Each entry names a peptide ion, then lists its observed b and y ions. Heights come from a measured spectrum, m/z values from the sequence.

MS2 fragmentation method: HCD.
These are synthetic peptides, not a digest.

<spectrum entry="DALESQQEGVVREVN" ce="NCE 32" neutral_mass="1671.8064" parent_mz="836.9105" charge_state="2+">
<masses>133.061 187.071 232.129 300.155 429.198 516.230 517.273 616.341 644.289 656.828 715.410 772.431 901.474 958.411 1029.532 1057.480 1157.591 1244.623 1312.649 1373.666 1441.692</masses>
<heights>30 92 9 99 44 14 77 71 6 5 16 100 75 4 58 5 28 71 5 20 4</heights>
<ann>"y1" "b2" "y2" "b3" "b4" "b5" "y4" "y5" "b6" "b12^2" "y6" "y7" "y8" "b9" "y9" "b10" "y10" "y11" "b12" "y12" "b13"</ann>
</spectrum>

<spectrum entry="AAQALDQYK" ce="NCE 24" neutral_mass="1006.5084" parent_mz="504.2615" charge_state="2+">
<masses>143.081 147.113 271.140 310.176 333.676 342.177 433.224 438.235 455.261 468.743 553.262 570.288 666.346 698.347 737.383 861.410 865.441 936.479</masses>
<heights>41 10 45 13 7 25 60 13 7 16 46 2 49 1 100 2 27 3</heights>
<ann>"b2" "y1" "b3" "y2" "y5^2" "b4" "y7^2" "y3" "b5" "y8^2" "y4" "b6" "y5" "b7" "y6" "b8" "y7" "y8"</ann>
</spectrum>

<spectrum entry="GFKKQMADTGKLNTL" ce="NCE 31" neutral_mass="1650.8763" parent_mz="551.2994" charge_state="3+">
<masses>132.102 205.097 233.150 295.176 323.200 333.192 347.193 360.697 396.215 453.729 460.277 461.287 504.253 532.763 588.372 589.346 596.811 645.393 653.353 660.353 710.374 720.386 724.401 746.441 760.898 791.423 861.468 906.450 932.505 1063.545</masses>
<heights>63 29 77 6 19 6 6 15 42 100 6 13 15 10 15 27 23 63 27 35 46 17 60 63 46 13 75 13 23 6</heights>
<ann>"y1" "b2" "y2" "b5^2" "y6^2" "b3" "y3" "b6^2" "b7^2" "b8^2" "y4" "b4" "b9^2" "b10^2" "y5" "b5" "b11^2" "y6" "b12^2" "y12^2" "b13^2" "b6" "y13^2" "y7" "b14^2" "b7" "y8" "b8" "y9" "y10"</ann>
</spectrum>

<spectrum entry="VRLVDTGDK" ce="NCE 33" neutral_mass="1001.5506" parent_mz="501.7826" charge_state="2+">
<masses>147.113 256.177 262.140 319.161 369.261 371.216 420.209 468.329 535.236 583.356 634.304 684.404 741.425 747.388 856.452</masses>
<heights>46 4 21 14 10 4 61 15 9 100 4 8 22 5 54</heights>
<ann>"y1" "b2" "y2" "y3" "b3" "b7^2" "y4" "b4" "y5" "b5" "y6" "b6" "b7" "y7" "b8"</ann>
</spectrum>

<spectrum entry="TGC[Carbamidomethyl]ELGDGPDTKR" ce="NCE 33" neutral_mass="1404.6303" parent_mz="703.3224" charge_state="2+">
<masses>159.076 175.119 303.214 319.107 337.185 404.262 423.209 448.150 479.751 519.289 561.234 616.341 618.255 624.288 652.799 673.363 733.282 788.390 845.411 958.495 1002.383 1087.538 1247.568</masses>
<heights>8 25 6 30 2 23 1 31 6 1 10 10 2 17 13 93 9 21 100 44 2 21 3</heights>
<ann>"b2" "y1" "y2" "b3" "y6^2" "y3" "y8^2" "b4" "y9^2" "y4" "b5" "y5" "b6" "y11^2" "y12^2" "y6" "b7" "y7" "y8" "y9" "b10" "y10" "y11"</ann>
</spectrum>

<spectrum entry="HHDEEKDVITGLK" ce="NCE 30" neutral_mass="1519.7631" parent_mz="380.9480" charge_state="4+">
<masses>138.066 147.113 195.580 209.637 260.101 260.197 275.125 297.791 317.218 388.670 390.152 418.266 446.183 495.717 519.195 531.350 648.237 776.332 891.359 990.428</masses>
<heights>5 50 6 5 6 21 30 10 43 11 10 100 79 48 9 6 17 9 9 4</heights>
<ann>"b2^2" "y1" "b3^2" "y4^2" "b4^2" "y2" "b2" "b7^3" "y3" "b6^2" "b3" "y4" "b7^2" "b8^2" "b4" "y5" "b5" "b6" "b7" "b8"</ann>
</spectrum>

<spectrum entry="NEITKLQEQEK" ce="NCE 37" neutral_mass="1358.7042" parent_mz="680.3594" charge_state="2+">
<masses>147.113 244.093 276.155 357.177 404.214 451.751 458.225 502.275 533.257 558.817 586.320 623.338 661.315 699.404 774.399 827.462 902.494 956.505 1003.542 1116.626</masses>
<heights>13 100 10 25 8 6 7 9 19 5 3 2 19 6 43 2 22 2 39 12</heights>
<ann>"y1" "b2" "y2" "b3" "y3" "y7^2" "b4" "y8^2" "y4" "y9^2" "b5" "y10^2" "y5" "b6" "y6" "b7" "y7" "b8" "y8" "y9"</ann>
</spectrum>

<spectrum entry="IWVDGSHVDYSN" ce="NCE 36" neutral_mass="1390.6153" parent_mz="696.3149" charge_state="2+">
<masses>133.061 220.093 300.171 383.156 734.310 795.378 878.364 993.391 1009.474 1092.459 1172.537 1278.539</masses>
<heights>61 26 100 6 15 7 19 18 16 36 6 6</heights>
<ann>"y1" "y2" "b2" "y3" "y6" "b7" "y8" "y9" "b9" "y10" "b10" "y11"</ann>
</spectrum>

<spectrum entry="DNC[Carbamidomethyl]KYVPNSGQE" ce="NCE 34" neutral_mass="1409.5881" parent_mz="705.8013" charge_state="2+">
<masses>148.060 230.077 276.119 333.140 390.108 420.173 439.197 518.203 534.215 539.735 568.245 631.268 632.275 681.266 730.337 780.334 877.387 991.430 1078.462 1135.484</masses>
<heights>29 12 12 5 29 10 4 19 5 1 2 100 18 47 6 63 1 3 1 3</heights>
<ann>"y1" "b2" "y2" "y3" "b3" "y4" "b7^2" "b4" "y5" "b9^2" "b10^2" "y6" "b11^2" "b5" "y7" "b6" "b7" "b8" "b9" "b10"</ann>
</spectrum>

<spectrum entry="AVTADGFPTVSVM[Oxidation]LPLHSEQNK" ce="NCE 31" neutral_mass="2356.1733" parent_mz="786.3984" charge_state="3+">
<masses>147.113 171.113 261.156 272.160 343.198 389.214 458.225 476.746 515.246 518.257 533.288 605.289 606.806 656.340 662.314 699.856 742.348 749.390 799.914 848.440 855.432 921.975 950.485 952.485 1007.999 1043.517 1065.569 1094.041 1212.604 1311.673 1398.705 1497.773 1598.821 1695.873</masses>
<heights>5 54 12 27 3 4 4 5 3 8 2 21 3 3 4 13 20 14 7 100 3 8 6 74 8 5 23 5 20 10 27 4 2 7</heights>
<ann>"y1" "b2" "y2" "b3" "b4" "y3" "b5" "y8^2" "b6" "y4" "y9^2" "y5" "y10^2" "y11^2" "b7" "y12^2" "y6" "y13^2" "y14^2" "y15^2" "y7" "y16^2" "y17^2" "y8" "y18^2" "y19^2" "y9" "y20^2" "y10" "y11" "y12" "y13" "y14" "y15"</ann>
</spectrum>

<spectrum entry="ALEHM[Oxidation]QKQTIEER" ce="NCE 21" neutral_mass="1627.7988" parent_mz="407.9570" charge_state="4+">
<masses>175.119 185.128 304.162 361.847 388.201 393.533 427.713 433.204 439.219 451.230 452.248 482.233 491.742 519.928 542.266 546.288 589.795 598.808 647.336 658.325 726.324</masses>
<heights>6 14 19 8 1 2 2 100 7 1 1 58 5 46 57 5 6 3 4 2 2</heights>
<ann>"y1" "b2" "y2" "b9^3" "y6^2" "y9^3" "b7^2" "y3" "y10^3" "b4" "y7^2" "y11^3" "b8^2" "y12^3" "b9^2" "y4" "y9^2" "b10^2" "y5" "y10^2" "b6"</ann>
</spectrum>

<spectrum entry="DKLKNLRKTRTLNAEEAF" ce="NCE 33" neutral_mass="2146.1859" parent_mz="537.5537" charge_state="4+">
<masses>166.086 237.123 244.129 357.213 527.990 551.669 594.683 599.351 637.697 661.376 791.481 827.000 891.521 956.042</masses>
<heights>100 12 7 4 3 8 43 10 90 34 2 3 15 24</heights>
<ann>"y1" "y2" "b2" "b3" "b13^3" "b14^3" "b15^3" "b5" "b16^3" "b17^3" "b13^2" "b14^2" "b15^2" "b16^2"</ann>
</spectrum>

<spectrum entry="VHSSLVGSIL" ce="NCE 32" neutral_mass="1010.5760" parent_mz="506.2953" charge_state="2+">
<masses>132.102 237.135 245.186 312.179 324.167 340.690 384.206 411.199 524.283 623.351 680.373 767.405 880.489</masses>
<heights>65 34 34 5 13 6 5 11 89 65 53 100 10</heights>
<ann>"y1" "b2" "y2" "b6^2" "b3" "b7^2" "b8^2" "b4" "b5" "b6" "b7" "b8" "b9"</ann>
</spectrum>